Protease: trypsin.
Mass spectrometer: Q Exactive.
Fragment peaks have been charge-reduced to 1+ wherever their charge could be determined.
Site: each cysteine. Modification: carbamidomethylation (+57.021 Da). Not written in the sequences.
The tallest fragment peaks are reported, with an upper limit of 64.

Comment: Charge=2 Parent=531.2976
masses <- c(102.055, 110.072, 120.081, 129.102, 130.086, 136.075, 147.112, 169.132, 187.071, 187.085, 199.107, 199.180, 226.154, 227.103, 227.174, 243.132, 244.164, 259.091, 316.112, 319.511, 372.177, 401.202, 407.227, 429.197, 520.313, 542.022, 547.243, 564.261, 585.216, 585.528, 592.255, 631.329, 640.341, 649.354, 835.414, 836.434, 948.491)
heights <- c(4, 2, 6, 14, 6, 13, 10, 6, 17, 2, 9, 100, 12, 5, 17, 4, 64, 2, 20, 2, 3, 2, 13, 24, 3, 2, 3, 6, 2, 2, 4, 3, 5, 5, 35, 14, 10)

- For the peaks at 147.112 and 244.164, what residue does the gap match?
  The spacing of 97.052 matches proline (P), whose residue mass is 97.053.

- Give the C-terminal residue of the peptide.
  Lysine (K)

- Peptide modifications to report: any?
  Modifications to report: none.

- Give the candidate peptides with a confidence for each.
  LLGEELYPK
How sure: 0.99

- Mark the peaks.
  147.112 is y1, 244.164 is y2, 407.227 is y3, 520.313 is y4, 649.354 is y5, 835.414 is y7, 948.491 is y8, 227.174 is b2, 129.102 is y1-H2O, 130.086 is y1-NH3, 226.154 is y2-H2O, 199.180 is a2, 187.071 is int GE, 243.132 is int EL, 259.091 is int EE, 316.112 is int GEE, 372.177 is int EEL, 429.197 is int LGEE, 102.055 is imm. E, 136.075 is imm. Y

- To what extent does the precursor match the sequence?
  m/z calculated: 531.2975. Resulting error: +0.2 ppm.

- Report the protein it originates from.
  Polyadenylate-binding protein (DASC09_002680, A0AAV5QDP0, Saccharomycopsis crataegensis), residues 565 to 573.